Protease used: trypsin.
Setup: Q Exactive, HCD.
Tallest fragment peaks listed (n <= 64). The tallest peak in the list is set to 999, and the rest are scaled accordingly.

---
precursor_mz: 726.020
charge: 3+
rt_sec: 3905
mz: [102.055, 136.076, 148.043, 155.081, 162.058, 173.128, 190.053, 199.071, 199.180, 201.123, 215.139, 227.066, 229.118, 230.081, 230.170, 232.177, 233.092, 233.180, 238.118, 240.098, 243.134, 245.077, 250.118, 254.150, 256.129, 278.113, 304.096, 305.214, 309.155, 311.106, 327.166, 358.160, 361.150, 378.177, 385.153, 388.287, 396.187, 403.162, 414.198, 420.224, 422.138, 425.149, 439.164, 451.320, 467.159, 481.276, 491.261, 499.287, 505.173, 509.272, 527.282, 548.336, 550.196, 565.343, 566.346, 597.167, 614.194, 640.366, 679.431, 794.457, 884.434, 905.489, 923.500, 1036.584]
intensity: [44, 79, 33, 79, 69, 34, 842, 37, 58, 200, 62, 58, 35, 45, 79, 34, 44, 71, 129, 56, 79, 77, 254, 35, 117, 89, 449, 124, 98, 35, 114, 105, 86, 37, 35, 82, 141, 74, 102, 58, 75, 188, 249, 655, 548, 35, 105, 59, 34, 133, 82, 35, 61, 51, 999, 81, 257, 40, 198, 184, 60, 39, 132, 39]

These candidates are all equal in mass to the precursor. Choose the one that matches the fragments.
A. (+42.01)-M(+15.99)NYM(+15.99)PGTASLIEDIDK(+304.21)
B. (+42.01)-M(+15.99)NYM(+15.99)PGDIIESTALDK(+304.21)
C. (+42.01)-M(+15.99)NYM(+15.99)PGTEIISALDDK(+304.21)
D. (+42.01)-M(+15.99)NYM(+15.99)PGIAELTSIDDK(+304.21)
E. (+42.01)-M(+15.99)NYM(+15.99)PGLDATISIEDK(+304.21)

A
Compare the matched b and y ions: 10 for A, 7 for B, 7 for C, 7 for D and 6 for E.

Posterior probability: 99%
Assignments:
mz,ion
566.346,y(2)
190.053,b(1)
451.320,y(1)
467.159,b(3)
304.096,b(2)
614.194,b(4)
250.118,internal NY-CO
439.164,a(3)
201.123,internal SL
679.431,y(3)
425.149,internal NYM(+15.99)
794.457,y(4)
923.500,y(5)
238.118,internal PGT-H2O
305.214,tag ion
256.129,internal PGT
327.166,internal PGTA
358.160,internal IED
414.198,internal PGTAS
278.113,internal NY
527.282,internal PGTASL
597.167,b(4)-NH3
155.081,internal PG
243.134,internal IE
136.076,immonium Y
245.077,internal ED
403.162,b(3)-CH4SO
162.058,a(1)
215.139,internal IE-CO
550.196,b(4)-CH4SO
227.066,internal ED-H2O
240.098,b(2)-CH4SO
102.055,immonium E
905.489,y(5)-H2O
1036.584,y(6)
548.336,y(2)-H2O
229.118,internal DI
311.106,internal YM(+15.99)
173.128,internal SL-CO